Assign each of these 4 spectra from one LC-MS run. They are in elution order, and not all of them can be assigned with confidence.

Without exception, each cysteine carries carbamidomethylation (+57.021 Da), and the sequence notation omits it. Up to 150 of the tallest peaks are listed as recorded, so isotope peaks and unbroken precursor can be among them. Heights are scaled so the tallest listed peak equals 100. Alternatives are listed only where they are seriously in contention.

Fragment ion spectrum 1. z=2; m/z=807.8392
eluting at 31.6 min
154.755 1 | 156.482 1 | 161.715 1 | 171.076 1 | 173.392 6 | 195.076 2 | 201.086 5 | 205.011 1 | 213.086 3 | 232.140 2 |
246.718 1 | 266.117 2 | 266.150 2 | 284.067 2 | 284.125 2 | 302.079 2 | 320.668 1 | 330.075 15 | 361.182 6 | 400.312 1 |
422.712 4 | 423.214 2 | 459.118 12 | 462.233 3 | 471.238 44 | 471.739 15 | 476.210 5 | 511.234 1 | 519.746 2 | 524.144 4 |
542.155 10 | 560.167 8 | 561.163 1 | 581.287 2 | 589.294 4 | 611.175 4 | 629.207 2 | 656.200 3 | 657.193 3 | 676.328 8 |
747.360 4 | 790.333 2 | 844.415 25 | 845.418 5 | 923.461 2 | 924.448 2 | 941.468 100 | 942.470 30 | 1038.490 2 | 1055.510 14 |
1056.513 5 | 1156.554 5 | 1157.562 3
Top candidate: not identified

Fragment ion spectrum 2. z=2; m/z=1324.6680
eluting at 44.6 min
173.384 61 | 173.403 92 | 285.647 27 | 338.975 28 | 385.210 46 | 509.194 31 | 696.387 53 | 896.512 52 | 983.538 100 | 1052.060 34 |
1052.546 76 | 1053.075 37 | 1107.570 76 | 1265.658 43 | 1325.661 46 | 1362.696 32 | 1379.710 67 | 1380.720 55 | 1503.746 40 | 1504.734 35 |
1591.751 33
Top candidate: unknown

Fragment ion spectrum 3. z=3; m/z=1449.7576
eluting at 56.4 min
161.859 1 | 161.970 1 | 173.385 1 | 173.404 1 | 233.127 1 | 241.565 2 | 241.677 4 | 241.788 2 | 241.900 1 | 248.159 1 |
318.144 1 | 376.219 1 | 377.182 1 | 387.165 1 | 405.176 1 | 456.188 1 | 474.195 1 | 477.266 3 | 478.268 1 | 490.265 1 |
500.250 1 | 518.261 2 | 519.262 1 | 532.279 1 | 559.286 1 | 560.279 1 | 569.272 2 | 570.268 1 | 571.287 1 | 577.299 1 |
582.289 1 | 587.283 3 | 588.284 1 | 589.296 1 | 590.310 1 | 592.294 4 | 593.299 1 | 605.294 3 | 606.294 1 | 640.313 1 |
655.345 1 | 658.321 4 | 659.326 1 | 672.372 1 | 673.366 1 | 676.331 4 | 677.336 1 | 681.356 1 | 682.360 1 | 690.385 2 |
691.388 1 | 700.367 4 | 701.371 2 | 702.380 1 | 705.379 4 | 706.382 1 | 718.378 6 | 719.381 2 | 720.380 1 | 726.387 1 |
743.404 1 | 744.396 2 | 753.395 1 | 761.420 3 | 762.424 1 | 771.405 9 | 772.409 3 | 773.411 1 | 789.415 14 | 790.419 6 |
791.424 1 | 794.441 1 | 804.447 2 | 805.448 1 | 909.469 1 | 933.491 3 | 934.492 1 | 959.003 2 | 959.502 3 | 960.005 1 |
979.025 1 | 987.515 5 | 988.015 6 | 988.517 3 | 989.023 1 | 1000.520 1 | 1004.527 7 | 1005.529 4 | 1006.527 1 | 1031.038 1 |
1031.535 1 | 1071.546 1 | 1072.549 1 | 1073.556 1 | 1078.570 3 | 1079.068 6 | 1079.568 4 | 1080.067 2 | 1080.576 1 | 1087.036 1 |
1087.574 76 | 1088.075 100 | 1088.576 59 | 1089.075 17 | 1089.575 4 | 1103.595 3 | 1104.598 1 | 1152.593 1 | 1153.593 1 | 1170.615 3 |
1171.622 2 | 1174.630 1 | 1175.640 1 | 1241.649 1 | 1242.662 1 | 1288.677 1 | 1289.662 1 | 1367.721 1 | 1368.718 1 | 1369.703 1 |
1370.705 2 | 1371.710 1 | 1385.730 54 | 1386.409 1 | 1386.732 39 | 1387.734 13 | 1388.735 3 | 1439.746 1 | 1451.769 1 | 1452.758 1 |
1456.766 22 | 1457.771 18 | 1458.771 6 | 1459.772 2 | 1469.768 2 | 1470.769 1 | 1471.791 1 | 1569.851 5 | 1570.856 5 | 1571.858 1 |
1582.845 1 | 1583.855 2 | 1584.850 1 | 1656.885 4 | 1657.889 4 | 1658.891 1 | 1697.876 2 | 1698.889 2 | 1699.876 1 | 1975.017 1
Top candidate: unassigned

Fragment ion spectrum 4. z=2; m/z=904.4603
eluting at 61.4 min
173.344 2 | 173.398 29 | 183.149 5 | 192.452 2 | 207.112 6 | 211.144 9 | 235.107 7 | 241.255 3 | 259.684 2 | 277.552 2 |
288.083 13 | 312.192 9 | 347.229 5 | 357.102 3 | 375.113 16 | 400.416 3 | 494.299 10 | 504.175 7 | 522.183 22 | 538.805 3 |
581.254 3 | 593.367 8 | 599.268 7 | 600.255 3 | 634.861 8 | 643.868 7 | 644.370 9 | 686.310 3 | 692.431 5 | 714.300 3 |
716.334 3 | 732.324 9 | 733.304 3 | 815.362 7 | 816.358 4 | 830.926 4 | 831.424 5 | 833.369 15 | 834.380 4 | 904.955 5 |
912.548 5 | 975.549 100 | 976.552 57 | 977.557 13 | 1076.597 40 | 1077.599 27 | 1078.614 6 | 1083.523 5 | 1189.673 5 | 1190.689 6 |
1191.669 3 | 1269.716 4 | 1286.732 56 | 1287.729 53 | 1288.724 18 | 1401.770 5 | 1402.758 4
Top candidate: not identified

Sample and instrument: Taxonomy: Ferrimicrobium acidiphilum DSM 19497. Digested with trypsin. Spectra from Orbitrap Fusion, fragmentation method HCD.